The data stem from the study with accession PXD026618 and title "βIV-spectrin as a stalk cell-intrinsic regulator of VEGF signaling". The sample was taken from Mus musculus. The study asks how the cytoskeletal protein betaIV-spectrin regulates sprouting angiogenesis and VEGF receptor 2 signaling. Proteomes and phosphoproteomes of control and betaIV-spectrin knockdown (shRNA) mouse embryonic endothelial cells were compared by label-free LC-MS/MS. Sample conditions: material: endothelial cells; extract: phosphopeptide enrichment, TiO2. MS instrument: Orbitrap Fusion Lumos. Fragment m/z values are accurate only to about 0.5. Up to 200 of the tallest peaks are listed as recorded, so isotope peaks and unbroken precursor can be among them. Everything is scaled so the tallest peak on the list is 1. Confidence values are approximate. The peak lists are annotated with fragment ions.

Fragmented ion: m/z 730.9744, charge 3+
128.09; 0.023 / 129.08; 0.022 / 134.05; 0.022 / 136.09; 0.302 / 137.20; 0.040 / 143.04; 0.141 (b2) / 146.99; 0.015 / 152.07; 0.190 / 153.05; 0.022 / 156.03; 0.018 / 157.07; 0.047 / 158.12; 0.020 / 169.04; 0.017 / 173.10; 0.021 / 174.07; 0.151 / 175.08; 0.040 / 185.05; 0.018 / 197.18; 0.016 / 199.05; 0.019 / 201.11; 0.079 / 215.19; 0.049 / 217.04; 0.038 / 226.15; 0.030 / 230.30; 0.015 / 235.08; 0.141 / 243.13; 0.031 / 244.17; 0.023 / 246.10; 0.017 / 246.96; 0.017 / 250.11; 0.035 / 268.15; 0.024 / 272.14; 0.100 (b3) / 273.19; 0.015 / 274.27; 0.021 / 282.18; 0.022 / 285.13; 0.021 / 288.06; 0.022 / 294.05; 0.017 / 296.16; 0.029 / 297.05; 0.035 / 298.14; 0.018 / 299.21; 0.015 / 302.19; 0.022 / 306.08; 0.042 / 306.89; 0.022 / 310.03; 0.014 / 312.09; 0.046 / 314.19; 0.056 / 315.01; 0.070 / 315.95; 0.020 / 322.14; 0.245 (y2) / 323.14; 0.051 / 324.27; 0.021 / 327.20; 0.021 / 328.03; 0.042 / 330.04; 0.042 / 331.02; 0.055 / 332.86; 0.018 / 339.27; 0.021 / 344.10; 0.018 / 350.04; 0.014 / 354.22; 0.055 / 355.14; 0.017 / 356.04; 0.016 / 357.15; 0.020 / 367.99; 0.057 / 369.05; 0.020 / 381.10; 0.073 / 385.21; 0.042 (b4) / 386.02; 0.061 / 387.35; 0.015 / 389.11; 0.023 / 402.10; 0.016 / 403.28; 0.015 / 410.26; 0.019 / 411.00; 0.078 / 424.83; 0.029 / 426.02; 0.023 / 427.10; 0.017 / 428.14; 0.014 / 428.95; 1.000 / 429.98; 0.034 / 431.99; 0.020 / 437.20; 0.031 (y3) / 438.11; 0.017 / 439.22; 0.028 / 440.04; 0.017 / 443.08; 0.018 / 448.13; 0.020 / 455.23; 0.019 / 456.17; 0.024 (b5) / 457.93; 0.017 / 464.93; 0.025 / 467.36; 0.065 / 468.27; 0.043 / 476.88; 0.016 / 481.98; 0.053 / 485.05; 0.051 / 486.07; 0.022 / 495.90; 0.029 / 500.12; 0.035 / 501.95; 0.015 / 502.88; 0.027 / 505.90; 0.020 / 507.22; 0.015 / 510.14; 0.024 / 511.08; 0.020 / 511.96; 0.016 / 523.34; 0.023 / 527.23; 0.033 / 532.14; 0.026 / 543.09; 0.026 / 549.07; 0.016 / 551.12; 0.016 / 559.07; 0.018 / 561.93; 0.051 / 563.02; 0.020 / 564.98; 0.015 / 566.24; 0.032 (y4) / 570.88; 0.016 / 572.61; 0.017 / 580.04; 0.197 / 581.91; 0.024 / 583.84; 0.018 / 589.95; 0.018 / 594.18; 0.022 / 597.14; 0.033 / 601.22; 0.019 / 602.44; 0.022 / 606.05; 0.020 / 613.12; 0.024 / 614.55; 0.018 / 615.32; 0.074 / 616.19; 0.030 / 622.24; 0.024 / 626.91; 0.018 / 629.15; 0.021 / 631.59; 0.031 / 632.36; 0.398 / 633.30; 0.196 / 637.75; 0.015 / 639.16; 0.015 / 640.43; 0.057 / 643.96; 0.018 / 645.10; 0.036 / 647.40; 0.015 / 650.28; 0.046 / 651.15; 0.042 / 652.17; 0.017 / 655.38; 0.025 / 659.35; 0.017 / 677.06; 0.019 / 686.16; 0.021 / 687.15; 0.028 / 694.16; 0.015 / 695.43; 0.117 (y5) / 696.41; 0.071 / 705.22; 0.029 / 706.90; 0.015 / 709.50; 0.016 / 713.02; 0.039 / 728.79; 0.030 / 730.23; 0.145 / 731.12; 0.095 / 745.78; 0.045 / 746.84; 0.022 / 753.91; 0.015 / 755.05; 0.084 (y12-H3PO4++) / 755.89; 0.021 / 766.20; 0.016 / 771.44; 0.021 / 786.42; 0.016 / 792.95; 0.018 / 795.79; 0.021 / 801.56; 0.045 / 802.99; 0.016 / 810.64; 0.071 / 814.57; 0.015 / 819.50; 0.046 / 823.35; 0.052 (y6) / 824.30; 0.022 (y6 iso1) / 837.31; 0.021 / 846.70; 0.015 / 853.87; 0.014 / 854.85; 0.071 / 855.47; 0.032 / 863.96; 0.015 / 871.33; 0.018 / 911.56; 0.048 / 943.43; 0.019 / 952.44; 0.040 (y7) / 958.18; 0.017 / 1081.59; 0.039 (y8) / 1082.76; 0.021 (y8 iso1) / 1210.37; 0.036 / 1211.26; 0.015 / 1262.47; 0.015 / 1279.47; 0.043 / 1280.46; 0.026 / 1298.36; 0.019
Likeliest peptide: AAELAETQS(+79.97)EEEKEEDFR
Posterior probability: 80%
Next best: AAELAET(+79.97)QSEEEKEEDFR (15%)
Protein: WD repeat and HMG-box DNA-binding protein 1 (Wdhd1, P59328)
Species: Mus musculus
Precursor neutral mass: 2189.901 Da